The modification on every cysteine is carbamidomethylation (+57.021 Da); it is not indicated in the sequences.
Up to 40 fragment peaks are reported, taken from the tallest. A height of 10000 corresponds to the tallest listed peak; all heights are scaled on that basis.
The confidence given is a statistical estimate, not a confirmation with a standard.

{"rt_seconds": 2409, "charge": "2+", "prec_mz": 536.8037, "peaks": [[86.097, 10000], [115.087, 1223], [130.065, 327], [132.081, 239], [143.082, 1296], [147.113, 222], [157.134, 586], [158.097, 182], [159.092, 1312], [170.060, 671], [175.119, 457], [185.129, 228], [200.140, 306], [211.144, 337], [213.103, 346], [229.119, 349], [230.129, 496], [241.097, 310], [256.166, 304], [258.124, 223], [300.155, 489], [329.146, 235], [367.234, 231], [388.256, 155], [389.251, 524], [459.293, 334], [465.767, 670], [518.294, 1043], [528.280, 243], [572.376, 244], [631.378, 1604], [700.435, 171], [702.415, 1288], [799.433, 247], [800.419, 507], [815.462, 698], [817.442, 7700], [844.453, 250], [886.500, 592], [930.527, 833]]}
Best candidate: AAIN[Deamidated]ALETLR
Est. probability: 99%
Molecular formula: C46H81N13O16; Taxon: Synechocystis sp.; Neutral mass: 1071.593 Da
Peak assignments: L/I immonium at 86.097, a(2) at 115.087, b(2) at 143.082, AI-CO internal at 157.134, y(1) at 175.119, AI internal at 185.129, IN[Deamidated] internal at 229.119, b(3) at 256.166, AIN[Deamidated] internal at 300.155, y(3) at 389.251, y(8)++ at 465.767, y(4) at 518.294, y(5) at 631.378, y(6) at 702.415, y(7)-H2O at 799.433, y(7)-NH3 at 800.419, y(7) at 817.442, y(8) at 930.527

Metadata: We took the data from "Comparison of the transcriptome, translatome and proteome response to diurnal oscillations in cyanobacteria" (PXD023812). This sample is of Synechocystis sp. PCC 6803 substr. GT-I origin. Recorded for this sample: strain: PCC 6803 substrain GT-I; material: cells; medium: BG-11; setting: turbidostat photobioreactor, artificial day-night light regime, 7% CO2. The proteins were cleaved with trypsin. Instrument: Q Exactive HF; fragmentation: HCD.